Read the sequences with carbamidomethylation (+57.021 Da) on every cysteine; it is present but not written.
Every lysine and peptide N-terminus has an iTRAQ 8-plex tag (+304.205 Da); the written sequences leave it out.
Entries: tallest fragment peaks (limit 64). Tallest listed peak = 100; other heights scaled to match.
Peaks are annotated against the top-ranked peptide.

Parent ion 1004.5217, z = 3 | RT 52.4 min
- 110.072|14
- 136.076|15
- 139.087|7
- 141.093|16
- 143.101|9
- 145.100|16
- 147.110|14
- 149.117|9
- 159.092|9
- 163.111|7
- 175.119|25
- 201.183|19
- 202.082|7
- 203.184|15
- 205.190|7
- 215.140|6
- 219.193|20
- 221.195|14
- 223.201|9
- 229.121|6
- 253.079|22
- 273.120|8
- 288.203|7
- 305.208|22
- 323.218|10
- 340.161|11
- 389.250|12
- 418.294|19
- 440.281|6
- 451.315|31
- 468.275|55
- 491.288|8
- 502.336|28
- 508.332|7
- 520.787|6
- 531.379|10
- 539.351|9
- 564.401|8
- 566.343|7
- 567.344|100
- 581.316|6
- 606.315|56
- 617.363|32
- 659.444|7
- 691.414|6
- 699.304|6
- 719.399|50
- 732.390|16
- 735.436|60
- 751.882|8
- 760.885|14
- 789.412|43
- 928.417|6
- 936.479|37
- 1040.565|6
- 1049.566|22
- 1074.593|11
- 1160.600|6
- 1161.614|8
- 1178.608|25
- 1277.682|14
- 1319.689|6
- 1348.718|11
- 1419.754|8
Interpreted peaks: y1 175.119; y2 288.203; y3 389.250; y4 502.336; y5 617.363; y6 732.390; y7 789.412; y8 936.479; y9 1049.566; y10 1178.608; y11 1277.682; y12 1348.718; y13 1419.754; b1 468.275; b2 567.344; b4 735.436; b8 1074.593; b9 1161.614; b11 1319.689; y10-H2O 1160.600; a1 440.281; a2 539.351; internal NS 202.082; internal IT 215.140; internal VE 229.121; internal GQS 273.120; internal PGGQ 340.161; Y immonium 136.076
Proposed peptide: YVPAPGGQSSANSAAAVEIFGN[Deamidated]DITLR at M+1
Posterior probability: 90%
Other candidates: none close
Mods: deamidation on N22
Chemical formula: C125[13C]7H208N35[15N]O44
Intensity explained: 55%
Backbone bonds with an ion: 19 of 26
Observed mass: 3010.543 Da (M+1 peak)

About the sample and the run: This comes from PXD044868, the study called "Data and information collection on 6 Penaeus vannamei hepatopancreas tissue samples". Sampled organism(s): Penaeus vannamei. Sample details: material: hepatopancreas; treatment: white spot syndrome virus infection; time: 12 h post infection. The peptides result from digestion with trypsin. Mass spectrometer used: Q Exactive HF.